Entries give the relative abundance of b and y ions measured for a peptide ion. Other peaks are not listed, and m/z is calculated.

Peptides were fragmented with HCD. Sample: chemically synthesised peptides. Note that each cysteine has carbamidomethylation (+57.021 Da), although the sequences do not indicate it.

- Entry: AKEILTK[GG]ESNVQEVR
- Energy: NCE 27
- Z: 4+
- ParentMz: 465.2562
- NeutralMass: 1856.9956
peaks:
175.119 20.0 <y1>
200.139 12.0 <b2>
266.148 6.0 <y4++>
274.187 31.0 <y2>
315.682 9.0 <y5++>
328.703 4.0 <b6++>
329.182 8.0 <b3>
403.230 80.0 <y3>
416.220 4.0 <y7++>
442.266 32.0 <b4>
531.289 100.0 <y4>
555.350 25.0 <b5>
557.809 5.0 <b9++>
561.969 3.0 <b14+++>
601.810 21.0 <y9++>
614.830 24.0 <b10++>
630.357 12.0 <y5>
652.334 22.0 <y10++>
656.398 11.0 <b6>
664.364 11.0 <b11++>
744.400 3.0 <y6>
831.432 8.0 <y7>
960.474 8.0 <y8>

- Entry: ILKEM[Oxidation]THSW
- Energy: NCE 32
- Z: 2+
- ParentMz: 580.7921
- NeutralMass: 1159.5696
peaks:
205.097 33.0 <y1>
227.175 24.0 <b2>
292.129 52.0 <y2>
429.188 17.0 <y3>
435.231 11.0 <b7++>
467.708 69.0 <y7++>
478.747 15.0 <b8++>
484.313 6.0 <b4>
524.250 60.0 <y8++>
530.236 10.0 <y4>
677.271 16.0 <y5>
732.396 10.0 <b6>
806.314 57.0 <y6>
869.455 10.0 <b7>
934.409 100.0 <y7>
1047.493 24.0 <y8>

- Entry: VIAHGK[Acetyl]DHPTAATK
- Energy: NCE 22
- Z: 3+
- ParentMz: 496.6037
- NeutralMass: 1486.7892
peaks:
147.113 6.0 <y1>
213.160 19.0 <b2>
284.197 6.0 <b3>
294.671 5.0 <y6++>
363.201 2.0 <y7++>
421.256 5.0 <b4>
450.738 11.0 <b8++>
491.282 7.0 <y5>
534.278 24.0 <y10++>
588.335 10.0 <y6>
602.807 27.0 <y11++>
620.825 8.0 <b12++>
638.326 100.0 <y12++>
671.349 9.0 <b13++>
694.868 8.0 <y13++>
763.410 2.0 <b7>
900.469 2.0 <b8>

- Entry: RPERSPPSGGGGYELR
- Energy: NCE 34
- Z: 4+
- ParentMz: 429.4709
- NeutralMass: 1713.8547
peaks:
175.119 40.0 <y1>
254.161 6.0 <b2>
270.156 8.0 <b4++>
288.203 72.0 <y2>
290.658 11.0 <y4++>
313.672 10.0 <b5++>
319.169 2.0 <y5++>
362.198 9.0 <b6++>
383.204 7.0 <b3>
410.725 2.0 <b7++>
417.246 100.0 <y3>
448.217 1.0 <y9++>
454.241 10.0 <b8++>
482.752 33.0 <b9++>
511.262 38.0 <b10++>
539.305 3.0 <b4>
539.773 40.0 <b11++>
568.284 84.0 <b12++>
580.309 31.0 <y4>
626.337 2.0 <b5>
637.330 19.0 <y5>
649.815 6.0 <b13++>
694.352 12.0 <y6>
751.373 5.0 <y7>
808.395 5.0 <y8>
820.442 1.0 <b7>
895.427 3.0 <y9>

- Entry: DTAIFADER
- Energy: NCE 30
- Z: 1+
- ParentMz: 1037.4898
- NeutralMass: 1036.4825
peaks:
175.119 30.0 <y1>
288.119 16.0 <b3>
304.162 100.0 <y2>
401.203 11.0 <b4>
419.188 2.0 <y3>
490.226 3.0 <y4>
548.271 5.0 <b5>
619.309 2.0 <b6>
637.294 5.0 <y5>
821.415 3.0 <y7>
922.463 54.0 <y8>

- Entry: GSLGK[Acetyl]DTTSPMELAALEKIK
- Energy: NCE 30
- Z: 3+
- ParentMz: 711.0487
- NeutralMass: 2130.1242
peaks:
145.061 3.0 <b2>
147.113 16.0 <y1>
258.145 13.0 <b3>
260.197 6.0 <y2>
315.166 11.0 <b4>
386.750 9.0 <y7++>
388.292 18.0 <y3>
443.292 7.0 <y8++>
485.272 16.0 <b5>
507.813 2.0 <y9++>
517.334 17.0 <y4>
600.299 8.0 <b6>
621.860 59.0 <y11++>
623.785 3.0 <b12++>
630.419 22.0 <y5>
665.376 30.0 <y12++>
701.346 3.0 <b7>
701.456 42.0 <y6>
715.900 24.0 <y13++>
766.424 35.0 <y14++>
772.493 48.0 <y7>
823.937 100.0 <y15++>
885.577 27.0 <y8>
889.426 7.0 <b9>
908.990 23.0 <y16++>
937.501 78.0 <y17++>
994.043 7.0 <y18++>
1014.619 19.0 <y9>
1145.660 10.0 <y10>
1242.713 42.0 <y11>
1246.562 9.0 <b12>
1329.745 11.0 <y12>
1430.792 6.0 <y13>
1531.840 3.0 <y14>

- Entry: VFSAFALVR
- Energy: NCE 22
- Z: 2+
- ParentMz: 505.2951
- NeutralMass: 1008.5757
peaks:
175.119 2.0 <y1>
247.144 44.0 <b2>
274.187 3.0 <y2>
303.192 1.0 <y5++>
334.176 8.0 <b3>
382.227 2.0 <y7++>
387.271 4.0 <y3>
405.213 3.0 <b4>
455.761 7.0 <y8++>
458.309 12.0 <y4>
552.282 1.0 <b5>
605.377 21.0 <y5>
676.414 12.0 <y6>
763.446 100.0 <y7>
910.515 10.0 <y8>

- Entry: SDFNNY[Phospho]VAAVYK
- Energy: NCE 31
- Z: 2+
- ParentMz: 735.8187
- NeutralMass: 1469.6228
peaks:
147.113 30.0 <y1>
203.066 25.0 <b2>
310.176 100.0 <y2>
350.135 12.0 <b3>
409.245 41.0 <y3>
464.178 5.0 <b4>
480.282 36.0 <y4>
504.234 4.0 <y8++>
551.319 62.0 <y5>
561.255 7.0 <y9++>
578.221 4.0 <b5>
634.789 18.0 <y10++>
650.387 53.0 <y6>
821.250 7.0 <b6>
893.417 43.0 <y7>
1007.460 55.0 <y8>
1062.393 2.0 <b9>
1121.503 40.0 <y9>
1268.571 6.0 <y10>

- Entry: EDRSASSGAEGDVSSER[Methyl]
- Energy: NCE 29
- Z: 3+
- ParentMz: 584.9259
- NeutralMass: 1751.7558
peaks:
189.135 7.0 <y1>
296.158 4.0 <y5++>
318.177 4.0 <y2>
395.670 7.0 <b8++>
401.178 1.0 <b3>
405.209 20.0 <y3>
431.188 8.0 <b9++>
446.704 1.0 <y8++>
482.223 1.0 <y9++>
492.241 100.0 <y4>
495.710 8.0 <b10++>
524.221 3.0 <b11++>
559.247 7.0 <b5>
581.734 10.0 <b12++>
591.310 39.0 <y5>
631.268 1.0 <b13++>
646.279 9.0 <b6>
706.337 24.0 <y6>
733.311 13.0 <b7>
763.358 84.0 <y7>
790.333 35.0 <b8>
861.370 54.0 <b9>
892.401 24.0 <y8>
963.438 3.0 <y9>
990.412 12.0 <b10>
1020.459 1.0 <y10>
1047.434 5.0 <b11>
1162.461 22.0 <b12>

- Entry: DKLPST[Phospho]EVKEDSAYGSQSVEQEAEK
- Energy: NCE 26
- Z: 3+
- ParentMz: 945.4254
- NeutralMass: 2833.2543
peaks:
147.113 6.0 <y1>
244.129 34.0 <b2>
347.193 12.0 <y3>
357.213 54.0 <b3>
476.235 8.0 <y4>
604.294 12.0 <y5>
661.797 9.0 <b11++>
677.810 9.0 <y12++>
733.336 20.0 <y6>
740.832 13.0 <b13++>
822.364 17.0 <b14++>
832.405 18.0 <y7>
850.874 12.0 <b15++>
894.390 12.0 <b16++>
919.437 55.0 <y8>
942.927 12.0 <y17++>
950.423 18.0 <b8>
992.461 10.0 <y18++>
1047.495 15.0 <y9>
1056.982 11.0 <y19++>
1134.527 36.0 <y10>
1191.549 100.0 <y11>
1239.531 70.0 <y22++>
1296.073 16.0 <y23++>
1354.612 24.0 <y12>

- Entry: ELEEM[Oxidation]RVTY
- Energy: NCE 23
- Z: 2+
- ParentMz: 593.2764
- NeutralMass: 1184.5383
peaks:
182.081 70.0 <y1>
243.134 29.0 <b2>
283.129 100.0 <y2>
372.177 10.0 <b3>
382.197 3.0 <y3>
402.681 1.0 <b6++>
407.692 6.0 <y6++>
452.216 10.0 <b7++>
472.213 18.0 <y7++>
501.219 3.0 <b4>
502.740 41.0 <b8++>
528.755 8.0 <y8++>
538.298 25.0 <y4>
648.255 1.0 <b5>
685.334 30.0 <y5>
804.356 4.0 <b6>
814.376 44.0 <y6>
903.424 33.0 <b7>
943.419 64.0 <y7>
1004.472 14.0 <b8>
1056.503 1.0 <y8>

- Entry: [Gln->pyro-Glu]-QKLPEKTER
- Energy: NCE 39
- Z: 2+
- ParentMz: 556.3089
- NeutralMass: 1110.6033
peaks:
175.119 15.0 <y1>
240.134 48.0 <b2>
304.162 3.0 <y2>
353.218 37.0 <b3>
380.203 45.0 <y6++>
405.209 12.0 <y3>
436.745 5.0 <y7++>
533.304 27.0 <y4>
579.314 1.0 <b5>
662.347 18.0 <y5>
759.400 100.0 <y6>
872.484 7.0 <y7>